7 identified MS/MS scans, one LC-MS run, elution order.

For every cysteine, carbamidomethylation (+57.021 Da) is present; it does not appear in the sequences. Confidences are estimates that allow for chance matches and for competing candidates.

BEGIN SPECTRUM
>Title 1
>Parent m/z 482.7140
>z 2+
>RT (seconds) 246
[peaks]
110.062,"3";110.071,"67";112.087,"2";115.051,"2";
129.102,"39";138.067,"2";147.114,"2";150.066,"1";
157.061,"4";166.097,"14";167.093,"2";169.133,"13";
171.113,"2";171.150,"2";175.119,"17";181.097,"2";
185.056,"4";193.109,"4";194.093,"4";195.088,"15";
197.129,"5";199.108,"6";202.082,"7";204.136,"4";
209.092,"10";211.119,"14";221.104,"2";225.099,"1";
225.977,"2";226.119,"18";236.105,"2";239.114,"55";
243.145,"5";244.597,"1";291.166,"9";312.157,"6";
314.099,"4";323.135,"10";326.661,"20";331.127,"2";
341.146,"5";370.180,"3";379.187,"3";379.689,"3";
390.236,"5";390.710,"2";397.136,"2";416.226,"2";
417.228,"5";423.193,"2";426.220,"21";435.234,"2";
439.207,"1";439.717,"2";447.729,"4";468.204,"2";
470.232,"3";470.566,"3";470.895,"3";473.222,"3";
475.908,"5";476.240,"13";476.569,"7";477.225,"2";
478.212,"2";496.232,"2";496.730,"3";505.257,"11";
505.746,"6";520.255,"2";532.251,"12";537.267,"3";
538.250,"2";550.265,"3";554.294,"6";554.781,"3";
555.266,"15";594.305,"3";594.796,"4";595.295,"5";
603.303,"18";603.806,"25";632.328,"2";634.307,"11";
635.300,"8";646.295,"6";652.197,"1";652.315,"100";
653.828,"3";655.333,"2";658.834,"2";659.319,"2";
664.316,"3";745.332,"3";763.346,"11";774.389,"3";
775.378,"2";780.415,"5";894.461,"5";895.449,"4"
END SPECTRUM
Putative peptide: SNEEDVSGK
Estimated probability: 0.90
Mods: none; Precursor error: -1.1 ppm; Organism: Scophthalmus maximus; Stretches of unproven order: none
Assigned peaks:
y1	147.11
y2	204.14
y3	291.17
y4	390.24
y5	505.26
y6	634.31
y7	763.35
y8++	439.21
b2	202.08
b3	331.13
y1-H2O	129.10
y7-H2O	745.33
b2-NH3	185.06
b3-NH3	314.10

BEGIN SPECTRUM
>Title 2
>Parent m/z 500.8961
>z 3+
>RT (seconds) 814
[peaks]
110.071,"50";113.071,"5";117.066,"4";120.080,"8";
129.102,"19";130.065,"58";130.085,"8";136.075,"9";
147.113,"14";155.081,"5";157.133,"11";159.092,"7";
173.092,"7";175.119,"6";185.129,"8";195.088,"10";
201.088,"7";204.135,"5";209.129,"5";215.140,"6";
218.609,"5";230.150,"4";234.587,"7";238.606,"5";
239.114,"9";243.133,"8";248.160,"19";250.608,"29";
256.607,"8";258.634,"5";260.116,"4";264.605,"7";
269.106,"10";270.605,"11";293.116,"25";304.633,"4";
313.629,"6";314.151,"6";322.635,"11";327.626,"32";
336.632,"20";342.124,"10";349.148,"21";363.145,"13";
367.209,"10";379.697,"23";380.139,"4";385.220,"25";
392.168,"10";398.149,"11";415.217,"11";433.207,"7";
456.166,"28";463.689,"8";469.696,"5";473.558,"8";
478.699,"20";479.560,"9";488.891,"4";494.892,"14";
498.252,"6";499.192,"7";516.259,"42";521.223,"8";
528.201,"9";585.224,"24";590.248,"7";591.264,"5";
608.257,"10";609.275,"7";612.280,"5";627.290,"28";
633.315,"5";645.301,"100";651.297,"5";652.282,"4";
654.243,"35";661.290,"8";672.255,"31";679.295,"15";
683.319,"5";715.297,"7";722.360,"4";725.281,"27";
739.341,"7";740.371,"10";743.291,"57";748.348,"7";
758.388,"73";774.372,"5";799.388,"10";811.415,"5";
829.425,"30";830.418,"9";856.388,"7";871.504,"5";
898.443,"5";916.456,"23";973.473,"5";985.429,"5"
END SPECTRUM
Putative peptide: HGM[+15.9949]WGSALEMHTK
Estimated probability: 0.99
Mods: oxidation on M3; Precursor error: +1.0 ppm; Stretches of unproven order: H1-G2
Assigned peaks:
y1	147.11
y2	248.16
y3	385.22
y4	516.26
y4++	258.63
y5	645.30
y6	758.39
y6++	379.70
y7	829.43
y7++	415.22
y8	916.46
y9	973.47
b2	195.09
b3	342.12
b4	528.20
b4++	264.61
b5	585.22
b5++	293.12
b6	672.26
b6++	336.63
b7	743.29
b8	856.39
b9	985.43
y1-H2O	129.10
y1-NH3	130.09
y2-H2O	230.15
y3-H2O	367.21
y4-H2O	498.25
y5-H2O	627.29
y5-H2O++	314.15
y6-H2O	740.37
y7-H2O	811.42
y8-H2O	898.44
b5-CH4SO	521.22
b6-CH4SO	608.26
b6-H2O	654.24
b6-H2O++	327.63
b7-CH4SO	679.30
b7-H2O	725.28
b7-H2O++	363.15
a7	715.30
precursor-CH4SO+++	479.56
precursor-H2O+++	494.89
int AL-CO	157.13
int AL	185.13
int LE-CO	215.14
int HT	239.11
int LE	243.13
int MH	269.11
int EMH-H2O	380.14
int EMH	398.15
immonium H	110.07
immonium W	159.09

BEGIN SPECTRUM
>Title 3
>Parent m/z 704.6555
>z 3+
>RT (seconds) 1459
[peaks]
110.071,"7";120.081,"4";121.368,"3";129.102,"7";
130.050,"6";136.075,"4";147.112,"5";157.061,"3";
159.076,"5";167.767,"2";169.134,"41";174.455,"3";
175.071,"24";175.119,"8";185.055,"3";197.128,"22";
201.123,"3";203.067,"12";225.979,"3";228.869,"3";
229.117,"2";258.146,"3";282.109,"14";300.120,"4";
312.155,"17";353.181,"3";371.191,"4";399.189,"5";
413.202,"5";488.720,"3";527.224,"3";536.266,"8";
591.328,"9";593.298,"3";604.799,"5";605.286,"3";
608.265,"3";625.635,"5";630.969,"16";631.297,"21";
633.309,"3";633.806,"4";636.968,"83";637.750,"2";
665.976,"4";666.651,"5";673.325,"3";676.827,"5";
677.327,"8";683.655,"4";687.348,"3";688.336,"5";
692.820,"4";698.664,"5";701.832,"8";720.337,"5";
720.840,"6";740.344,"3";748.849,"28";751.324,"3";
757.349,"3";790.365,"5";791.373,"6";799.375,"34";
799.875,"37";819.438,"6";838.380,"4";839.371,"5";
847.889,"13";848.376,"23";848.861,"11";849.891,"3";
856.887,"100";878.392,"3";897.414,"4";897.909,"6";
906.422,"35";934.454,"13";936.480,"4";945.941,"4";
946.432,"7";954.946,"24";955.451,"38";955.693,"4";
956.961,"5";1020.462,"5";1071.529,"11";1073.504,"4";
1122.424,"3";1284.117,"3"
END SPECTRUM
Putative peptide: DSPVDTGSSGHHDLDTALMR isolated at M+1
Estimated probability: 0.99
Mods: none; Stretches of unproven order: L14-D15, T16-M19
Assigned peaks:
y1	175.12
y5	591.33
y7	819.44
y8	934.45
y9	1071.53
y9++	536.27
y10++	604.80
y11++	633.31
y12++	676.83
y13++	720.34
y14++	748.85
y15++	799.38
y16++	856.89
y17++	906.42
y18++	954.95
y18+++	636.97
y19+++	665.98
b2	203.07
b3	300.12
b4	399.19
y6-H2O	688.34
y14-NH3++	740.34
y15-H2O++	790.37
y16-H2O++	847.89
y16-NH3++	848.38
y17-H2O++	897.41
y17-NH3++	897.91
y18-H2O++	945.94
y18-NH3++	946.43
b2-H2O	185.06
b3-H2O	282.11
b13-H2O++	637.75
a2	175.07
a4	371.19
int TG	159.08
int PV-CO	169.13
int PV	197.13
int DL-CO	201.12
int DL	229.12
int PVD	312.16
int PVDT	413.20
immonium H	110.07
y11++ isotope	633.81
y12++ isotope	677.33
y13++ isotope	720.84
y15++ isotope	799.88
y18++ isotope	955.45

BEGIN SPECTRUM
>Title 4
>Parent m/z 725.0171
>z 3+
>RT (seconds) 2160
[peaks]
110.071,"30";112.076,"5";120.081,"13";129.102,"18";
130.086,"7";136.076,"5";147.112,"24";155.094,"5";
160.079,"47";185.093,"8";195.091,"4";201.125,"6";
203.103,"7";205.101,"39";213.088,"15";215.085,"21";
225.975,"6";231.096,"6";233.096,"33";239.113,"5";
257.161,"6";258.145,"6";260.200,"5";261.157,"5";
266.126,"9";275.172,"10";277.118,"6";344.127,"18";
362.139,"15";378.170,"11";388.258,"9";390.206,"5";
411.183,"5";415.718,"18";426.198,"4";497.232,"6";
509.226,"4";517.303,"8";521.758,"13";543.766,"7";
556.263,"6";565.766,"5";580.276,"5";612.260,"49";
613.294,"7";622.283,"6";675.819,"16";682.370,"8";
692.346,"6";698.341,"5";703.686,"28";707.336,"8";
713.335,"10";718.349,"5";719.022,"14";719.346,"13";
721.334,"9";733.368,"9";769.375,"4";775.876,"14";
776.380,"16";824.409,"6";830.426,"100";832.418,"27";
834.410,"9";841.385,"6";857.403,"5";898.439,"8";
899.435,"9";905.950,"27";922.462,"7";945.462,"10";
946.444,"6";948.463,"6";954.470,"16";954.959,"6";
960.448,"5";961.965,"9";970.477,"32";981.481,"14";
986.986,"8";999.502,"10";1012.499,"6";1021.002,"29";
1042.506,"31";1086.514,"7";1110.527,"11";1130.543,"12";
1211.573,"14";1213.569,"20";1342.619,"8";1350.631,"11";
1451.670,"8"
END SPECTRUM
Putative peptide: MTEFLVTHGNPDPSEELQK isolated at M+1
Estimated probability: 0.99
Mods: none; Stretches of unproven order: G9-N10, S14-E15
Assigned peaks:
y1	147.11
y2	275.17
y3	388.26
y4	517.30
y6	733.37
y7	830.43
y7++	415.72
y8	945.46
y9	1042.51
y9++	521.76
y11	1213.57
y12	1350.63
y12++	675.82
y13	1451.67
y14++	775.88
y15++	832.42
y16++	905.95
y17++	970.48
y18++	1021.00
b2	233.10
b3	362.14
b5	622.28
b10	1130.54
b10++	565.77
b12	1342.62
y1-H2O	129.10
y1-NH3	130.09
y2-H2O	257.16
y2-NH3	258.15
y17-NH3++	961.97
y18-NH3++	1012.50
b2-H2O	215.09
b3-H2O	344.13
a2	205.10
precursor++	1086.51
int PS	185.09
int VT	201.13
int TE-CO	203.10
int PD	213.09
int TE	231.10
int TH	239.11
int EF	277.12
int TEF	378.17
int EFL	390.21
int PSEEL	556.26
immonium H	110.07
immonium F	120.08
y14++ isotope	776.38

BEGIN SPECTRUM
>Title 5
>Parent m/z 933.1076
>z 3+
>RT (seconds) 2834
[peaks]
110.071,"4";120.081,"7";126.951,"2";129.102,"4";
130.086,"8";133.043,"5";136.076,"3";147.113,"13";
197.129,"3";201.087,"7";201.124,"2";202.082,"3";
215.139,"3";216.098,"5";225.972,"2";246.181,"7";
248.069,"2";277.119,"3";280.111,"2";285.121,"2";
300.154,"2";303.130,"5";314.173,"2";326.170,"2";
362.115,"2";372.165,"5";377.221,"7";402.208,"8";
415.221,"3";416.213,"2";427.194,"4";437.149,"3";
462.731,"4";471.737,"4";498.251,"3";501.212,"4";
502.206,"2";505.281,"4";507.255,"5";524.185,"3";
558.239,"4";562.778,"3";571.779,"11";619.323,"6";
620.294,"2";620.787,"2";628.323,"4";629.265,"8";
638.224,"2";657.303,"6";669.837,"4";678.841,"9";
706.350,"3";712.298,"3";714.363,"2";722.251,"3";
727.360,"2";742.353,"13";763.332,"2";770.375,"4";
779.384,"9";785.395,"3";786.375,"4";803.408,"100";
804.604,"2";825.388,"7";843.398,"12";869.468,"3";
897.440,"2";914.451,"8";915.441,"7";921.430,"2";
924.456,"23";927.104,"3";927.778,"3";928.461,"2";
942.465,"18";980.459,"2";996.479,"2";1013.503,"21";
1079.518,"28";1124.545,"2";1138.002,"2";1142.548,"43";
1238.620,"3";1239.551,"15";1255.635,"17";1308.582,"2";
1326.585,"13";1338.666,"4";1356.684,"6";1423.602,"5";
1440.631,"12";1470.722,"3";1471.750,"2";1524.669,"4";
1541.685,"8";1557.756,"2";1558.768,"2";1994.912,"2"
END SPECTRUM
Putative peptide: AYHEQLTVAEITNSCFEPSNQMVK isolated at M+1
Estimated probability: 0.99
Mods: only the fixed ones; Stretches of unproven order: A1-H3, F16-E17
Assigned peaks:
y1	147.11
y2	246.18
y3	377.22
y4	505.28
y5	619.32
y6	706.35
y7	803.41
y7++	402.21
y9	1079.52
y10	1239.55
y11	1326.59
y12	1440.63
y13	1541.69
b3	372.17
b4	501.21
b5	629.27
b6	742.35
b7	843.40
b8	942.47
b8++	471.74
b9	1013.50
b9++	507.26
b10	1142.55
b10++	571.78
b11	1255.64
b11++	628.32
b12	1356.68
b12++	678.84
b13	1470.72
b14	1557.76
b14++	779.38
y1-H2O	129.10
y1-NH3	130.09
y7-H2O	785.40
y7-NH3	786.38
y8-H2O	914.45
y11-H2O	1308.58
y12-NH3	1423.60
y12-NH3++	712.30
b7-H2O	825.39
b8-H2O	924.46
b8-H2O++	462.73
b9-NH3	996.48
b9-H2O++	498.25
b10-H2O	1124.55
b10-H2O++	562.78
b11-NH3	1238.62
b12-H2O	1338.67
b12-H2O++	669.84
b13-NH3++	727.36
b14-H2O++	770.38
b20-NH3++	1138.00
precursor-NH3+++	927.10
int LT-H2O	197.13
int AE	201.09
int TV	201.12
int NS	202.08
int LT	215.14
int TN	216.10
int SC	248.07
int FE	277.12
int TNS-H2O	285.12
int VAE	300.15
int TNS	303.13
int AEI	314.17
int NSC	362.12
int AEIT	415.22
int ITNS	416.21
int PSNQ	427.19
int CFE	437.15
int SCFE	524.19
int PSNQMV	657.30
immonium H	110.07
immonium F	120.08
immonium C(cam)	133.04
immonium Y	136.08
b14 isotope	1558.77

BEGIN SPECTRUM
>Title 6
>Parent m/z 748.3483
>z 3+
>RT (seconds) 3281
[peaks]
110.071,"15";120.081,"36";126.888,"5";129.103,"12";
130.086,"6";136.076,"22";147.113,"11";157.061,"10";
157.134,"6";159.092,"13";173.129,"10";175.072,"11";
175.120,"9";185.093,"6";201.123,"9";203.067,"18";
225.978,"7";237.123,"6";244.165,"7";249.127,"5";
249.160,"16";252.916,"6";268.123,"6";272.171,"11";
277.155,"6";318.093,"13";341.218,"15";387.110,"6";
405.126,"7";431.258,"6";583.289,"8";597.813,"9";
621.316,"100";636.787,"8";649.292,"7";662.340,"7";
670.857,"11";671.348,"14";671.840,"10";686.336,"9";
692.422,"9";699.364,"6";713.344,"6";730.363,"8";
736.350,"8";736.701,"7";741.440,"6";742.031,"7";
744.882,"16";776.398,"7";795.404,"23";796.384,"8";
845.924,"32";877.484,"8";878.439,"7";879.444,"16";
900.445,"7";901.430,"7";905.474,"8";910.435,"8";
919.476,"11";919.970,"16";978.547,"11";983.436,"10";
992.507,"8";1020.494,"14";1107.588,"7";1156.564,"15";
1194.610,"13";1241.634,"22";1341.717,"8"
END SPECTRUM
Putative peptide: SDDSFTTFFSETGTGKYVPR isolated at M+1
Estimated probability: 0.99
Mods: none; Stretches of unproven order: S1-D2, G13-V18
Assigned peaks:
y1	175.12
y2	272.17
y8	877.48
y9	978.55
y10	1107.59
y11	1194.61
y11++	597.81
y12++	671.35
y13++	744.88
y14++	795.40
y15++	845.92
y16++	919.48
y18++	1020.49
b2	203.07
b3	318.09
b4	405.13
y12-H2O++	662.34
y13-NH3++	736.35
b4-H2O	387.11
a2	175.07
immonium F	120.08
immonium Y	136.08
y16++ isotope	919.97

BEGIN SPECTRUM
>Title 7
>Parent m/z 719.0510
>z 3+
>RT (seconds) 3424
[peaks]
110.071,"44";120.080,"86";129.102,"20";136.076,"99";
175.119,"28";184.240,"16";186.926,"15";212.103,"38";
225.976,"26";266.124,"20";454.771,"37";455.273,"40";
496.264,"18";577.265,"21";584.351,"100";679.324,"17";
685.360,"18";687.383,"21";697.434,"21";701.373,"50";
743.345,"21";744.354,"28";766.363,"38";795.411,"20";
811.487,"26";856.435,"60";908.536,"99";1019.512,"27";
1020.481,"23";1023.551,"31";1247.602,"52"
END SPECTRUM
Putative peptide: LGFSHSNIYLDPNLPNVVR
Estimated probability: 0.99
Mods: none; Precursor error: +4.2 ppm; Stretches of unproven order: L1-N7, P15-V18
Assigned peaks:
y1	175.12
y5	584.35
y6	697.43
y7	811.49
y8	908.54
y8++	454.77
y9	1023.55
b7	743.35
b8	856.44
b9	1019.51
b11	1247.60
int PN	212.10
immonium H	110.07
immonium F	120.08
immonium Y	136.08
y8++ isotope	455.27

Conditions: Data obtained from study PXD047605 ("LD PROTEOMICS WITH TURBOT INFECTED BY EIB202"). Origin (species): Scophthalmus maximus. Conditions of this sample: material: liver lipid droplets; time: 48 hours post-injection; treatment: PBS injection (control). Proteins were digested with trypsin. Acquisition details: instrument Q Exactive HF, fragmentation HCD.